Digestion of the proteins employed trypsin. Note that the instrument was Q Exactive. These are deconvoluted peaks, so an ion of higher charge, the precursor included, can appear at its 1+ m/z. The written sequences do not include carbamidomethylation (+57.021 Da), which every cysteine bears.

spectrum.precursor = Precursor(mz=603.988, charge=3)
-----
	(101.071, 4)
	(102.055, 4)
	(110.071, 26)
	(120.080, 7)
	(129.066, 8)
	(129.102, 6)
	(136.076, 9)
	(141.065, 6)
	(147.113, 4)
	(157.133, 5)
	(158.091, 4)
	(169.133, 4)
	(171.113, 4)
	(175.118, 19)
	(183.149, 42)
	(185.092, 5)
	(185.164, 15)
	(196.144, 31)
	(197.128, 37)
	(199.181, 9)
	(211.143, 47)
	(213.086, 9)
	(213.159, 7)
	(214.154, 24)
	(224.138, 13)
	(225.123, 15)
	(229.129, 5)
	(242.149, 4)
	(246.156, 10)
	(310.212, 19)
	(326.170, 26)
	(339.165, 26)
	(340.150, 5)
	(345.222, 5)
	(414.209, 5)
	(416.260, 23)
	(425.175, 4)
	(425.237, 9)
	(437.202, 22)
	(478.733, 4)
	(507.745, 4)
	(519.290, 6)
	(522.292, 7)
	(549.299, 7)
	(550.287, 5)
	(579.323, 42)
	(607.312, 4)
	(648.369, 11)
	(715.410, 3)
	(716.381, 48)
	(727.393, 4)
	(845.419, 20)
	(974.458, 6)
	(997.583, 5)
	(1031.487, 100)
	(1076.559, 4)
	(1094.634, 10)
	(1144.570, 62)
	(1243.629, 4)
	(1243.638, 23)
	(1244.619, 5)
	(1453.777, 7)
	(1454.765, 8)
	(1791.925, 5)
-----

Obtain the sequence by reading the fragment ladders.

Precursor at m/z 603.988 and 3+, hence neutral mass 1808.942 Da.

Reading from the C-terminal end, the y series starts at water plus a proton (19.018):
y1 175.118: +156.100 = R
y2 246.156: +71.038 = A
y3 345.222: +99.066 = V
y4 416.260: +71.038 = A
y5 579.323: +163.063 = Y
y6 716.381: +137.058 = H
y7 845.419: +129.038 = E
y8 974.458: +129.039 = E
y9 1031.487: +57.029 = G
y10 1144.570: +113.083 = L/I
y11 1243.638: +99.068 = V
y13 1453.777: +210.139 = a gap, perhaps L/I + P
Last y -> MH+ (whole peptide): 356.17 = unidentified residues

What the steps support is <gap 356.17><gap 210.139>VLGEEHYAVAR; they leave the rest open. Each L may be isoleucine.

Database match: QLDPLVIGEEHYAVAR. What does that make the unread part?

QLD weighs 356.170, for the gap of 356.17.
PL weighs 210.137, for the gap of 210.139.
Whole peptide: calculated 1808.942 Da, measured 1808.942.

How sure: 0.99
Fragment assignments: a1 at 101.071 | imm(E) at 102.055 | imm(H) at 110.071 | imm(Y) at 136.076 | y1-NH3 at 158.091 | internal IG at 171.113 | y1 at 175.118 | internal PL-CO at 183.149 | internal DP-CO at 185.092 | internal LV-CO at 185.164 | internal PL at 211.143 | internal DP at 213.086 | internal LV at 213.159 | a2 at 214.154 | b2-H2O at 224.138 | b2-NH3 at 225.123 | y2-NH3 at 229.129 | b2 at 242.149 | y2 at 246.156 | internal PLV at 310.212 | internal LDP at 326.170 | b3-H2O at 339.165 | b3-NH3 at 340.150 | y3 at 345.222 | y7-H2O(2+) at 414.209 | y4 at 416.260 | internal DPLV at 425.237 | b4-NH3 at 437.202 | y8-H2O(2+) at 478.733 | b5-H2O at 549.299 | b5-NH3 at 550.287 | y5 at 579.323 | b11-H2O(2+) at 607.312 | b6-H2O at 648.369 | y6 at 716.381 | y13(2+) at 727.393 | y7 at 845.419 | y8 at 974.458 | y9 at 1031.487 | b10-H2O at 1076.559 | y10 at 1144.570 | y11 at 1243.638 | y13 at 1453.777